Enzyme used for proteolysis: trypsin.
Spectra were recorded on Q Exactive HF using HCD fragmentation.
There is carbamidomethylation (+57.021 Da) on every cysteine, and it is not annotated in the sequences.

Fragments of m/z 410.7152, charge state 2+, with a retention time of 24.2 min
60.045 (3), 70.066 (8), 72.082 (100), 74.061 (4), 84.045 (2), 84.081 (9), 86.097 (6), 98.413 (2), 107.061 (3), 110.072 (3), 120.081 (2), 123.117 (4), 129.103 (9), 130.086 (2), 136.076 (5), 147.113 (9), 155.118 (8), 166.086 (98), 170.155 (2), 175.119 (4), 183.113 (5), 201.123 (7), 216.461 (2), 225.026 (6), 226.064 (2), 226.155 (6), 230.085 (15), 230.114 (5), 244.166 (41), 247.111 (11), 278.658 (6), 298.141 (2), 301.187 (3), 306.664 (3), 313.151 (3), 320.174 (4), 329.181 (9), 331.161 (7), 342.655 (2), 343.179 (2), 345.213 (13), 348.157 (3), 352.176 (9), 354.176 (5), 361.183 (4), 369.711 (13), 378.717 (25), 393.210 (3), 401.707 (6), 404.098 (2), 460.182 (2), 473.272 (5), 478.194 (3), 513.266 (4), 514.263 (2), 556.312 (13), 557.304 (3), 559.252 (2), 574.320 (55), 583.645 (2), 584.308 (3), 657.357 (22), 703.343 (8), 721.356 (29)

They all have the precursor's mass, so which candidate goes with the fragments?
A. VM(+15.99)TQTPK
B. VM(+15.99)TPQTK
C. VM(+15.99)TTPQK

Answer: A
A count of matched b and y ions gives 9 for A, 7 for B and 7 for C.

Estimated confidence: 99%
Fragment annotation:
ion	m/z
Imm-V	72.082
y5	574.320
y2	244.166
y6	721.356
precursor-CH4SO++	378.717
y6-CH4SO	657.357
y3	345.213
y5-H2O	556.312
b2	247.111
y6-CH4SO++	329.181
y6-H2O++	352.176
Imm-K-NH3	84.081
y1-H2O	129.103
y1	147.113
Imm-P	70.066
y6-H2O	703.343
int TQT	331.161
y2-H2O	226.155
y5-H2O++	278.658
precursor-H2O++	401.707
int TQ	230.114
b2-CH4SO	183.113
y4	473.272
y6++	361.183
Imm-T	74.061
b5-CH4SO	513.266
int TQT-H2O	313.151
int M(+15.99)TQT	478.194
b3	348.157
y1-NH3	130.086
b5-H2O	559.252
Imm-Q-NH3	84.045